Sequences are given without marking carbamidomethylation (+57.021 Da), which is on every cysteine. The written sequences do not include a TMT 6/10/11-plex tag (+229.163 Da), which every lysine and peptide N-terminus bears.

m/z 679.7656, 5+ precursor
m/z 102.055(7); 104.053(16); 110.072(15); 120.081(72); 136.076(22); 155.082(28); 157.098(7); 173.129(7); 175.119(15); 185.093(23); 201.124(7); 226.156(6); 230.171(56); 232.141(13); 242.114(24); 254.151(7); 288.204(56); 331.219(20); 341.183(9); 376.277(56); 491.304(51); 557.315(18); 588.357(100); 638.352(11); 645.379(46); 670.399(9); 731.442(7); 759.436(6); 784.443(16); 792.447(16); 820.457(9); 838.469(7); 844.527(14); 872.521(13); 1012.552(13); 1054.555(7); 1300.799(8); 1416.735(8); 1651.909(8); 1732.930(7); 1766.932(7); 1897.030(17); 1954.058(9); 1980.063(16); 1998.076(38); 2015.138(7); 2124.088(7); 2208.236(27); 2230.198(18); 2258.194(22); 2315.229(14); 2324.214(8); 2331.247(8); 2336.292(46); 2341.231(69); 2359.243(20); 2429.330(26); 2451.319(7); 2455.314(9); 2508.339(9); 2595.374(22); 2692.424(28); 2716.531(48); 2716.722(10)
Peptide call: TPELNLDQFHDKTPYTIMFGPDK
P(correct): 99%
Also possible: nothing close
Modifications: only the fixed ones; Monoisotopic mass: 3393.7887 Da; Precursor mass error: +0.8 ppm; Explained intensity: 59%; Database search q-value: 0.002; Protein match: Calnexin (CANX, P27824); Protein's organism: Homo sapiens; Stretches of unproven order: P2-E3, L6-D7, Q8-K12, P14-Y15, I17-M18
Fragment annotation:
m/z 102.055(7) [imm. E]; 104.053(16) [imm. M]; 110.072(15) [imm. H]; 120.081(72) [imm. F]; 136.076(22) [imm. Y]; 155.082(28) [int GP]; 157.098(7) [n/a]; 173.129(7) [n/a]; 175.119(15) [n/a]; 185.093(23) [n/a]; 201.124(7) [n/a]; 226.156(6) [n/a]; 230.171(56) [cleaved tag]; 232.141(13) [n/a]; 242.114(24) [n/a]; 254.151(7) [n/a]; 288.204(56) [n/a]; 331.219(20) [b1]; 341.183(9) [n/a]; 376.277(56) [y1]; 491.304(51) [y2]; 557.315(18) [b3]; 588.357(100) [y3]; 638.352(11) [n/a]; 645.379(46) [y4]; 670.399(9) [b4]; 731.442(7) [n/a]; 759.436(6) [n/a]; 784.443(16) [b5]; 792.447(16) [y5]; 820.457(9) [n/a]; 838.469(7) [n/a]; 844.527(14) [n/a]; 872.521(13) [n/a]; 1012.552(13) [b7]; 1054.555(7) [n/a]; 1300.799(8) [n/a]; 1416.735(8) [n/a]; 1651.909(8) [n/a]; 1732.930(7) [n/a]; 1766.932(7) [n/a]; 1897.030(17) [b12]; 1954.058(9) [y13-NH3]; 1980.063(16) [b13-H2O]; 1998.076(38) [b13]; 2015.138(7) [n/a]; 2124.088(7) [n/a]; 2208.236(27) [n/a]; 2230.198(18) [a15]; 2258.194(22) [b15]; 2315.229(14) [n/a]; 2324.214(8) [n/a]; 2331.247(8) [a16]; 2336.292(46) [n/a]; 2341.231(69) [b16-H2O]; 2359.243(20) [b16]; 2429.330(26) [n/a]; 2451.319(7) [n/a]; 2455.314(9) [b17-NH3]; 2508.339(9) [n/a]; 2595.374(22) [n/a]; 2692.424(28) [n/a]; 2716.531(48) [n/a]; 2716.722(10) [n/a]

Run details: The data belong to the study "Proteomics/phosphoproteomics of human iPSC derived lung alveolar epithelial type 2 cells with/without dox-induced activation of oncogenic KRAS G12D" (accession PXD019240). Species sampled: Homo sapiens. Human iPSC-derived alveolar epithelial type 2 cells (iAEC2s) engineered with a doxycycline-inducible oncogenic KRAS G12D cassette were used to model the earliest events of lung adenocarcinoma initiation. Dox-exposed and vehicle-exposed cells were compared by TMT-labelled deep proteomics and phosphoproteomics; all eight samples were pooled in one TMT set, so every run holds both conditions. Experimental condition: strain: iPSC line with NKX2-1 GFP and SFTPC tdTomato reporters; material: iPSC-derived alveolar epithelial type 2 cells; genotype: doxycycline-inducible KRAS G12D in AAVS1; extract: whole proteome; tmt mix: doxycycline vs vehicle. Cleavage enzyme: trypsin. Recorded on Q Exactive HF-X. Multiply charged fragments may be listed at their singly charged m/z, since the data were charge-deconvoluted.